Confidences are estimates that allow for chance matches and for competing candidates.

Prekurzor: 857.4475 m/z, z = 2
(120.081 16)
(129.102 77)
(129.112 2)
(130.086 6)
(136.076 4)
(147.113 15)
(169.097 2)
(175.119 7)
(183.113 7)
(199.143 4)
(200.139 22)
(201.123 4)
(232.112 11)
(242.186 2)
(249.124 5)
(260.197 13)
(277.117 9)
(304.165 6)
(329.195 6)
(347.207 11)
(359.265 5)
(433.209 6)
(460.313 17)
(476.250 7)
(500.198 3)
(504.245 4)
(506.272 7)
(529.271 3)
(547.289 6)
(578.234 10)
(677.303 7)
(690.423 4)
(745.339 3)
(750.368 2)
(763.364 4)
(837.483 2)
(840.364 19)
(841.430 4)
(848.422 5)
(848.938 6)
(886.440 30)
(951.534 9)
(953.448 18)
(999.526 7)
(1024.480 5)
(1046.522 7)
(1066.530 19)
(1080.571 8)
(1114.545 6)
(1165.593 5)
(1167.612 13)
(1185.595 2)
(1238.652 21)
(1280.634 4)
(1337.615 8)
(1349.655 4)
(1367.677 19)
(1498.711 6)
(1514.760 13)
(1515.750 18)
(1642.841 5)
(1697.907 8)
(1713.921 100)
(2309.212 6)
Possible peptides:
1. AKFEASENFMVTVLK (99%)
PTMs: none | Chemical formula: C78H124N18O23S | Calculated mass: 1712.8807 Da | Precursor error: -0.2 ppm | Share of listed intensity explained: 47% | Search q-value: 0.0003 | Protein match: Eukaryotic translation initiation factor 5A (NEMVEDRAFT_v1g176002, A7T0N1) | Protein's organism: Nematostella vectensis | Residues the ladder does not order: M10-V11
Peak labels:
* 147.113 = y1
* 260.197 = y2
* 359.265 = y3
* 460.313 = y4
* 690.423 = y6
* 837.483 = y7
* 951.534 = y8
* 1080.571 = y9
* 1167.612 = y10
* 1238.652 = y11
* 1367.677 = y12
* 1514.760 = y13
* 1642.841 = y14
* 200.139 = b2
* 347.207 = b3
* 476.250 = b4
* 547.289 = b5
* 763.364 = b7
* 1024.480 = b9
* 129.102 = y1-H2O
* 130.086 = y1-NH3
* 242.186 = y2-H2O
* 183.113 = b2-NH3
* 329.195 = b3-H2O
* 529.271 = b5-H2O
* 1337.615 = b12-H2O
* 848.938 = prec-NH3²⁺
* 120.081 = immonium F

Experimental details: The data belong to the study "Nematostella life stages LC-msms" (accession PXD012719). Sample: Nematostella vectensis. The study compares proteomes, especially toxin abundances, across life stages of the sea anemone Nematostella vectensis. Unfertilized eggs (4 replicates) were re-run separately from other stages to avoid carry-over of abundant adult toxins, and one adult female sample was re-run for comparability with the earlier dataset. Digestion was done with trypsin. Acquisition instrument: Q Exactive. Processing: isotope clusters collapsed and converted to charge 1; other peaks left as measured.